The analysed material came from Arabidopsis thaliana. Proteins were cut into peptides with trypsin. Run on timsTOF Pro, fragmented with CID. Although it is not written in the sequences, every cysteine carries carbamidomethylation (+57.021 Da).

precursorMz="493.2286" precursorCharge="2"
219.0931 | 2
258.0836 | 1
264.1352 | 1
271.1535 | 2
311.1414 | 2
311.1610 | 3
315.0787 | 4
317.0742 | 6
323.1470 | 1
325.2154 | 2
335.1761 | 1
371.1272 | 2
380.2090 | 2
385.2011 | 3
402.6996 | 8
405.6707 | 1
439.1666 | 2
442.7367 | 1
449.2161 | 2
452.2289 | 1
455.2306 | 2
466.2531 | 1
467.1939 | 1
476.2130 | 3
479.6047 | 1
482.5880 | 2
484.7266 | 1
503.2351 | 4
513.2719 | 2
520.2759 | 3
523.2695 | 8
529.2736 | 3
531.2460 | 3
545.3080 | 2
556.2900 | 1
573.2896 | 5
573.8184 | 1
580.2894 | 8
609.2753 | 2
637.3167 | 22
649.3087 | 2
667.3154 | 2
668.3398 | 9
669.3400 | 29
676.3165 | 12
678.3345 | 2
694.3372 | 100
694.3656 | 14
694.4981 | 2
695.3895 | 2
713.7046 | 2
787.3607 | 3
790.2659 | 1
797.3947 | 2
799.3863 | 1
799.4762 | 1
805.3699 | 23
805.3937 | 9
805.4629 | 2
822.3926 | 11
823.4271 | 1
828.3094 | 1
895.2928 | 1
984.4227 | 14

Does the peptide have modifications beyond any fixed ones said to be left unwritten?
No modifications to list.

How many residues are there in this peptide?
It has 9 residues.

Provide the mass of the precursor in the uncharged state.
984.443 Da, i.e. (m/z − 1.00728) × 2.

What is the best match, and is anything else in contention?
YQGGGGRYQ (0.99)

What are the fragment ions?
466.2531 (y3), 523.2695 (y4), 580.2894 (y5), 637.3167 (y6), 694.3372 (y7), 822.3926 (y8), 676.3165 (b7), 449.2161 (y3-NH3), 805.3699 (y8-NH3), 264.1352 (a2), 484.7266 (precursor-NH3++), 271.1535 (internal-GGR)

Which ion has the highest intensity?
The peak at m/z 694.3372 belongs to y7, i.e. the last 7 residues (GGGGRYQ), charge 1+.

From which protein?
Glycine-rich protein 3 short isoform (GRP3S, Q9ZSJ6), residues 66 to 74; the same sequence is also encoded elsewhere (other genes: 5).

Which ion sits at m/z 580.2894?
Identity of m/z 580.2894: y5 - the last 5 residues (GGRYQ), charge 1+.

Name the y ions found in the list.
y3, y4, y5, y6, y7 and y8.